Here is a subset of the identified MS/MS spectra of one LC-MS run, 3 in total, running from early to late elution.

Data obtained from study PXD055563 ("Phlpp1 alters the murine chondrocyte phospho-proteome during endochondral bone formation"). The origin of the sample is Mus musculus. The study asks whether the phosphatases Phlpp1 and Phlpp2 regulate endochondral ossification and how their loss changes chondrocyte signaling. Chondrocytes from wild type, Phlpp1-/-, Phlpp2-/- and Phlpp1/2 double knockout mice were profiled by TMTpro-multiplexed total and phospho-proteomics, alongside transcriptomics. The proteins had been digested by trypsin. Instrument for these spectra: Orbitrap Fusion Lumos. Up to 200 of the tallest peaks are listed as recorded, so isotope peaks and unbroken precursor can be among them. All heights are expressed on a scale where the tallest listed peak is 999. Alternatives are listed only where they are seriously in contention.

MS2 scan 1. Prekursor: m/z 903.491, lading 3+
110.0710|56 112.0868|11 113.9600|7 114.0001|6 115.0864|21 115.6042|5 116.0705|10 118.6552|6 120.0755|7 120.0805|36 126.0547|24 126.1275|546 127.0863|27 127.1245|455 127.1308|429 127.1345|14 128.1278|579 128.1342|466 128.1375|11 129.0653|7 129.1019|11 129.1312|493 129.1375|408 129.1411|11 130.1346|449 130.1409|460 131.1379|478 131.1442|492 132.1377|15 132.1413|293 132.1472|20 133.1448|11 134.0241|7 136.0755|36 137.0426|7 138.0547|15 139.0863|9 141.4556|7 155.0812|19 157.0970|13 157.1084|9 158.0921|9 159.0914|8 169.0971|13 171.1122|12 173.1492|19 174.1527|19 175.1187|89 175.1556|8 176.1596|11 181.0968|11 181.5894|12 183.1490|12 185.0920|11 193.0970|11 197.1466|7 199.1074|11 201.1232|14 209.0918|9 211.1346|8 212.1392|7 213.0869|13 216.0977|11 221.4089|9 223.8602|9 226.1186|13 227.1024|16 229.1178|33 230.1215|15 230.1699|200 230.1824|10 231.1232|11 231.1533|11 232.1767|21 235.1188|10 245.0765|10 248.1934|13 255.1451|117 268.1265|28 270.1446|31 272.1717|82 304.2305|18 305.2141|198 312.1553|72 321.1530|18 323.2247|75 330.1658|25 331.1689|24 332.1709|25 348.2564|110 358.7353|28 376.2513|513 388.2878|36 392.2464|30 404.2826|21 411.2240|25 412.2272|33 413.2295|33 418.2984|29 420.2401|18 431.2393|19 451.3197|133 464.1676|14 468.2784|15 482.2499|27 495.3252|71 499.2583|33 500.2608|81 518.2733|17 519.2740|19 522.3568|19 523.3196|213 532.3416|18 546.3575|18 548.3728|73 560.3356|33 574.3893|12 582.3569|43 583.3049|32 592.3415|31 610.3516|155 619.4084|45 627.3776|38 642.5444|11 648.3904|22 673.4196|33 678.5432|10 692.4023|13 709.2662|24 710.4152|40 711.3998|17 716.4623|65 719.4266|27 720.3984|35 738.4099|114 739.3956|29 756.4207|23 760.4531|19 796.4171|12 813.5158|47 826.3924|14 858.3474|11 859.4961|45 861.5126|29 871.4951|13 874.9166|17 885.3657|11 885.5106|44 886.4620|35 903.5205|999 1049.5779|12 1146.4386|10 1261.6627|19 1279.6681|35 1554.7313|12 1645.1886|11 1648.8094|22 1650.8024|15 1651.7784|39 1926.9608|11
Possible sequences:
  [+304.2071]-SPALSSTTTEPTSLMSPPPAK[+304.2071] | 90%
Theoretical neutral mass: 2707.4599 Da
Protein match: Ubiquitin carboxyl-terminal hydrolase 36 (Usp36, B1AQJ2)
Taxon: Mus musculus
Fragment matches: y1 (451.3197), y2 (522.3568), y3 (619.4084), y4 (716.4623), y4++ (358.7353), y5 (813.5158), b1 (392.2464), b3 (560.3356), b4 (673.4196), b5 (760.4531), b8 (1049.5779), b10 (1279.6681), b10-H2O (1261.6627), a3 (532.3416), intact tag (305.2141), reporter ion (126.1275), reporter ion (127.1245), reporter ion (127.1308), reporter ion (127.1345), reporter ion (128.1278), reporter ion (128.1342), reporter ion (128.1375), reporter ion (129.1312), reporter ion (129.1375), reporter ion (129.1411), reporter ion (130.1346), reporter ion (130.1409), reporter ion (131.1379), reporter ion (131.1442), reporter ion (132.1377), reporter ion (132.1413), reporter ion (132.1472), reporter ion (133.1448)

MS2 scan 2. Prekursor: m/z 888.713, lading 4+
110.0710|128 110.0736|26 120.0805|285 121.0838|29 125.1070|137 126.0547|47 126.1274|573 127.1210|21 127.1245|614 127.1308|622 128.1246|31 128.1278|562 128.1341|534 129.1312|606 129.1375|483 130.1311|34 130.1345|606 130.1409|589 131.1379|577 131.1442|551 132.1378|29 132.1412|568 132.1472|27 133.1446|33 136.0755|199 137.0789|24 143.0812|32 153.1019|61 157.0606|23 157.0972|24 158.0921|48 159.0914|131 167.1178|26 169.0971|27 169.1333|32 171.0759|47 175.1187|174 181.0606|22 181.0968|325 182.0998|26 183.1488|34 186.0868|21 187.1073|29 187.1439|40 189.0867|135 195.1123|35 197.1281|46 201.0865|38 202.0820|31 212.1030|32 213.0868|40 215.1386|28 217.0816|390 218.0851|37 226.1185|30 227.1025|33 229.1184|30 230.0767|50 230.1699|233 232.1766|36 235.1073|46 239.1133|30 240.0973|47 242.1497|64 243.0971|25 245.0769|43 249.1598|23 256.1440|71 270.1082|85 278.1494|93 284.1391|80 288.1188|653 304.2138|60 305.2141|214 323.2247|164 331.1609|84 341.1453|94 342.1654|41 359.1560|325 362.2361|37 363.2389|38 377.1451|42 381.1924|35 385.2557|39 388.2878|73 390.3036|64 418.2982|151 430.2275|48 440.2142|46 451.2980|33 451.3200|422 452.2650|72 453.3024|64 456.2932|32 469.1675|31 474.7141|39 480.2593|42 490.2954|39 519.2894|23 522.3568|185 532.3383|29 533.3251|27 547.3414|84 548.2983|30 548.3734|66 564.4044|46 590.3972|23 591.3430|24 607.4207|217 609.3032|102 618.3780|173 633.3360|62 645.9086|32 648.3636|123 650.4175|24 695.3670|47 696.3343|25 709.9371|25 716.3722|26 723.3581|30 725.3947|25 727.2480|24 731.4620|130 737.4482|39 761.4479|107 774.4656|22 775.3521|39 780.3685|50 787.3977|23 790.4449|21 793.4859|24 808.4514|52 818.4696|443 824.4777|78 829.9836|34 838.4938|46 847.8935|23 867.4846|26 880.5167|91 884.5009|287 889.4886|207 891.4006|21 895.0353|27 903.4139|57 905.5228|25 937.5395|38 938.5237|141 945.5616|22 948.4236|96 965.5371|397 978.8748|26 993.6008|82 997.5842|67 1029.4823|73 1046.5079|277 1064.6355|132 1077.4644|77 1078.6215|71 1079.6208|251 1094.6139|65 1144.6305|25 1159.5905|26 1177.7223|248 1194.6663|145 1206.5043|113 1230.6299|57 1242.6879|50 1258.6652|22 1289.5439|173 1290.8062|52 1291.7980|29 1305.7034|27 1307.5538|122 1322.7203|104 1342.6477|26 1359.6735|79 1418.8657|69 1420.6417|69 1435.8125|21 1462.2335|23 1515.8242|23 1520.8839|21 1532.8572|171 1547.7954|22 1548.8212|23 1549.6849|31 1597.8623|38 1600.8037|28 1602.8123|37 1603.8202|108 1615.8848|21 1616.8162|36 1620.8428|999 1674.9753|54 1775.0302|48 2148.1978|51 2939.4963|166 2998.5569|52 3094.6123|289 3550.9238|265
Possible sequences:
  SEAAVPPWVESHDEETIQQQILALSADK[+304.2071]R | 90%
Theoretical neutral mass: 3550.8228 Da
Protein match: Synapse-associated protein 1 (Syap1, Q9D5V6)
Taxon: Mus musculus
Fragment matches: y1 (175.1187), y2 (607.4207), y2++ (304.2138), y4 (793.4859), y5 (880.5167), y6 (993.6008), y7 (1064.6355), y8 (1177.7223), y9 (1290.8062), y9++ (645.9086), y10 (1418.8657), y10++ (709.9371), y12 (1674.9753), y24 (3094.6123), y24++ (1547.7954), b2 (217.0816), b3 (288.1188), b4 (359.1560), y1-NH3 (158.0921), y2-NH3 (590.3972), b3-H2O (270.1082), b4-H2O (341.1453), b5-H2O (440.2142), a2 (189.0867), a4 (331.1609), internal AAV (242.1497), internal PPW (381.1924), internal ESHD (469.1675), internal VPPW (480.2593), internal PPWVE (609.3032), internal PPWVES (696.3343), imm. H (110.0710), imm. W (159.0914), intact tag (305.2141), reporter ion (126.1274), reporter ion (127.1210), reporter ion (127.1245), reporter ion (127.1308), reporter ion (128.1246), reporter ion (128.1278), reporter ion (128.1341), reporter ion (129.1312), reporter ion (129.1375), reporter ion (130.1311), reporter ion (130.1345), reporter ion (130.1409), reporter ion (131.1379), reporter ion (131.1442), reporter ion (132.1378), reporter ion (132.1412), reporter ion (132.1472), reporter ion (133.1446), b2 isotope (218.0851)

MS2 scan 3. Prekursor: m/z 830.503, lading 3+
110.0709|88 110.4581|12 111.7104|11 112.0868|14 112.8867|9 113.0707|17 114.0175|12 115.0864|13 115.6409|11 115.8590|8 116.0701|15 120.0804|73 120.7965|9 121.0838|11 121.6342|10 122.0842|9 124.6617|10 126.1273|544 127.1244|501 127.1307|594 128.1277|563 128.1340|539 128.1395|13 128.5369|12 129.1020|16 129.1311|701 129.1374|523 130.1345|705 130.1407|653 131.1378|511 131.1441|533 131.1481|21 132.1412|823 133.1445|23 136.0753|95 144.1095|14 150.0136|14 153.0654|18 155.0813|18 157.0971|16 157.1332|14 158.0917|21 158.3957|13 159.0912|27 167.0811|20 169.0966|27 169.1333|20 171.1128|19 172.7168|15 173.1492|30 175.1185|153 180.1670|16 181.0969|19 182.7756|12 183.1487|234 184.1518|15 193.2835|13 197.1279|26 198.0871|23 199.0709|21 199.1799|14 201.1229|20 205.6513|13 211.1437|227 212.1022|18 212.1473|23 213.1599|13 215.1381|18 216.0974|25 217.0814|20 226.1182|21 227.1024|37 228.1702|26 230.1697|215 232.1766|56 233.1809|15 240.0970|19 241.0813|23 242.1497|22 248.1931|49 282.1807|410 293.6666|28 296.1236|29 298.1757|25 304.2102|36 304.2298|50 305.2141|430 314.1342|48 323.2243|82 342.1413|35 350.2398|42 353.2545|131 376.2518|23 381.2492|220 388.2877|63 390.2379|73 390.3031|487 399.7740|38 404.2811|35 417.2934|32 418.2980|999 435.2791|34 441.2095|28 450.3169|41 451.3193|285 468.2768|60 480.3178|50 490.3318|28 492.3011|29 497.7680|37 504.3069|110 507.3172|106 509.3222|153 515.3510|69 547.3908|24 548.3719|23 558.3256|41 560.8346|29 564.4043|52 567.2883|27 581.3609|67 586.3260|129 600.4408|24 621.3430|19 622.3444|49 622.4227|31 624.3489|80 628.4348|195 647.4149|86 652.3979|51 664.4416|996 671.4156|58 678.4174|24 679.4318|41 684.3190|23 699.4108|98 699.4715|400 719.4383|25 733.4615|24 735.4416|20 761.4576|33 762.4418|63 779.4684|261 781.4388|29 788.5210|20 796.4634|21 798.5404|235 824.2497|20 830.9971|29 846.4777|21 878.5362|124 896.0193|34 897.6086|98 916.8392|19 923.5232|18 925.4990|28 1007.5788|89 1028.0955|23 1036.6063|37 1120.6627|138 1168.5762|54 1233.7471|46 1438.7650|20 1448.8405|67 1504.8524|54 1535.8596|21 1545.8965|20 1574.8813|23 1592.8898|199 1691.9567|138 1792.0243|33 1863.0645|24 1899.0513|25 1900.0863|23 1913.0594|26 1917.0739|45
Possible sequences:
  [+304.2071]-LPLAVVGSNTIIEVN[+0.9840]GK[+304.2071]R | 99%
Theoretical neutral mass: 2488.4874 Da
Protein match: Septin-7 (Septin7, O55131)
Taxon: Mus musculus
Fragment matches: y1 (175.1185), y2++ (304.2102), y3 (664.4416), y4 (779.4684), y4++ (390.2379), y5 (878.5362), y6 (1007.5788), y7 (1120.6627), y7++ (560.8346), y8 (1233.7471), y10 (1448.8405), y11 (1535.8596), y12 (1592.8898), y13 (1691.9567), y13++ (846.4777), y14++ (896.0193), y17++ (1036.6063), b1 (418.2980), b2 (515.3510), b3 (628.4348), b4 (699.4715), b5 (798.5404), b6 (897.6086), y1-NH3 (158.0917), y3-NH3 (647.4149), y4-H2O (761.4576), y4-NH3 (762.4418), y12-H2O (1574.8813), y17-NH3++ (1028.0955), a1 (390.3031), a3 (600.4408), internal VG-CO (129.1020), internal VG (157.0971), internal AV (171.1128), internal PL-CO (183.1487), internal TI-H2O (197.1279), internal NT-H2O (198.0871), internal PL (211.1437), internal TI (215.1381), internal NT (216.0974), internal PLA (282.1807), internal PLAV (381.2492), internal PLAVV (480.3178), internal GK[+304.2071] (490.3318), imm. R-NH3 (112.0868), intact tag (305.2141), reporter ion (126.1273), reporter ion (127.1244), reporter ion (127.1307), reporter ion (128.1277), reporter ion (128.1340), reporter ion (128.1395), reporter ion (129.1311), reporter ion (129.1374), reporter ion (130.1345), reporter ion (130.1407), reporter ion (131.1378), reporter ion (131.1441), reporter ion (131.1481), reporter ion (132.1412), reporter ion (133.1445), internal PL-CO isotope (184.1518), internal PL isotope (212.1473)